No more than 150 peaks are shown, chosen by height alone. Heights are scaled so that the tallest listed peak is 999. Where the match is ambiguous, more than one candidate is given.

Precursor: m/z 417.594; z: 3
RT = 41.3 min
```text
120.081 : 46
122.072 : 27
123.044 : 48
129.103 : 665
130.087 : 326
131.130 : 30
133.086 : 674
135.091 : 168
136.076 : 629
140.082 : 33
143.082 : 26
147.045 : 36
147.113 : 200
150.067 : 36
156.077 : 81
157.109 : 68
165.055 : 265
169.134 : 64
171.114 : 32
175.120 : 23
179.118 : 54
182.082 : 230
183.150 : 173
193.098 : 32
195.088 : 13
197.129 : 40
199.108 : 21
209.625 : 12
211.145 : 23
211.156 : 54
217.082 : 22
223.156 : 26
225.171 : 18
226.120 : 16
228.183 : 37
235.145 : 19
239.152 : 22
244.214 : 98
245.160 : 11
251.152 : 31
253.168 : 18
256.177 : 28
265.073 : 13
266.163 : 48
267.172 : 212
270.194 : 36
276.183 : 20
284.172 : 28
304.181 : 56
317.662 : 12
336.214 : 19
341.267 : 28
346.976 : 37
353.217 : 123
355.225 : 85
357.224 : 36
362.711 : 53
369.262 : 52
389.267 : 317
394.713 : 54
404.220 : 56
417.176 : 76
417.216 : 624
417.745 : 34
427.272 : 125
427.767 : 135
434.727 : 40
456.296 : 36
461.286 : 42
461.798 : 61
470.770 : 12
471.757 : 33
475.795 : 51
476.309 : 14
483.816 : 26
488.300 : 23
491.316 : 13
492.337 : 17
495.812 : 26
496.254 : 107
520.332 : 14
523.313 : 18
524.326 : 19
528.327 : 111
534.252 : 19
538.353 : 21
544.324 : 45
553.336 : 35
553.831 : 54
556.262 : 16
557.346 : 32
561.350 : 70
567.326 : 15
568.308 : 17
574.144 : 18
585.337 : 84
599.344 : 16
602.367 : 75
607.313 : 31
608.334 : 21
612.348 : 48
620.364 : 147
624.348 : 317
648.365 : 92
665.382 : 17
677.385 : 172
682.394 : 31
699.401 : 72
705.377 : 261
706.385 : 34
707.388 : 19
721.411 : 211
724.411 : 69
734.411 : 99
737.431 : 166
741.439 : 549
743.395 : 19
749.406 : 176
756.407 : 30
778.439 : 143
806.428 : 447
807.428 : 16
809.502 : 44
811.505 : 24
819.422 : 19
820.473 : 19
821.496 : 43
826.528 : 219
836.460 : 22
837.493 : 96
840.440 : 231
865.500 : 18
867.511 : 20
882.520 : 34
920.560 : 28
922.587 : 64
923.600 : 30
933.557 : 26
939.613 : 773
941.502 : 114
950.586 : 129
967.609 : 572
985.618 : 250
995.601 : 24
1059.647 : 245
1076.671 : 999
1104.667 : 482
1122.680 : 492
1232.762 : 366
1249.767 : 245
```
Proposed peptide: RVLSERLLHK, 99%
PTMs: none | Chemical formula: C55H99N19O14 | Theoretical neutral mass: 1249.7619 Da | Protein: Interferon-stimulated gene 20 kDa protein (ISG20, Q96AZ6) | Position in protein: 131-140 | Species: Homo sapiens
Fragment ions:
y1 147.113
y2 284.172
y7 882.520
y8 995.601
b2 256.177
b3 369.262
b4 456.296
b5 585.337
b6 741.439
b7++ 427.767
b8 967.609
b9 1104.667
y1-H2O 129.103
y1-NH3 130.087
y2-H2O 266.163
y9-H2O 1076.671
b2-NH3 239.152
b2-NH3++ 120.081
b5-H2O 567.326
b5-NH3 568.308
b6-NH3 724.411
b6-NH3++ 362.711
b7-NH3 837.493
b8-NH3 950.586
b8-NH3++ 475.795
b9-NH3++ 544.324
a2 228.183
a3 341.267
a5 557.346
a8 939.613

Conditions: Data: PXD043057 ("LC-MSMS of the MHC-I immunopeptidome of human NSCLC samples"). Species: Homo sapiens. Sample conditions: material: lung tumor tissue; clinical group: non-small cell lung carcinoma; extract: MHC class I immunoprecipitation (W6/32), eluted peptides. Keep in mind that nobody digested this sample with a protease before measuring it. Acquisition was done on orbitrap.